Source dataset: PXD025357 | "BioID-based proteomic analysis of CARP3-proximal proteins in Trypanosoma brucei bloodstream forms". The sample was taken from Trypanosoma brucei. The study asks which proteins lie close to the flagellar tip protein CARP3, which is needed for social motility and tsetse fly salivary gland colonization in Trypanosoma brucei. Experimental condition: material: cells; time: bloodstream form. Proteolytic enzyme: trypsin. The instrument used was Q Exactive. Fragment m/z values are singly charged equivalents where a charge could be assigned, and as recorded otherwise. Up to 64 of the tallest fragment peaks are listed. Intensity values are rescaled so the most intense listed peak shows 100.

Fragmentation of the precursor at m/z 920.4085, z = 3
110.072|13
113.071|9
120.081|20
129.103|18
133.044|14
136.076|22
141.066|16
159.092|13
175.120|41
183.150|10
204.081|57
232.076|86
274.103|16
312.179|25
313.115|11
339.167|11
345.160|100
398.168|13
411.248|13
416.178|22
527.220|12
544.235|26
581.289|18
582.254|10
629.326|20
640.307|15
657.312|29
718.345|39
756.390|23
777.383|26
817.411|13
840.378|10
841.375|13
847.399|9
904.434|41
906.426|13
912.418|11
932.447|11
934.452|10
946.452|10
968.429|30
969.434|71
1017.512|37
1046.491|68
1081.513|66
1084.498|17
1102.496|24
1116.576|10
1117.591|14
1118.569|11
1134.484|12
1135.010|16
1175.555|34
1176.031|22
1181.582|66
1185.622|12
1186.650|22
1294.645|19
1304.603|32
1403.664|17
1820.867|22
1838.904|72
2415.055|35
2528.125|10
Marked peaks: y(1) (175.120); y(4) (581.289); y(5) (718.345); y(6) (817.411); y(7) (946.452); y(9) (1175.555); y(10) (1304.603); y(11) (1403.664); y(14)++ (904.434); y(18)++ (1134.484); y(19) (2415.055); y(20) (2528.125); b(2) (232.076); b(3) (345.160); y(18)-CH4SO++ (1102.496); a(1) (133.044); a(2) (204.081); HMQF internal (544.235); imm H (110.072); imm F (120.081)
Possible peptides: {"C(cam)ALFTDDEEM(ox)KVEQTEVHMQFR": "99%"}
Elemental formula: C116H179N31O41S3; Precursor error: -0.0 ppm; Explained intensity: 40%; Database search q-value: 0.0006; Protein match: Cilia- and flagella-associated protein 36 (Tb10.70.1130, Q38B23); Measured neutral mass: 2758.204 Da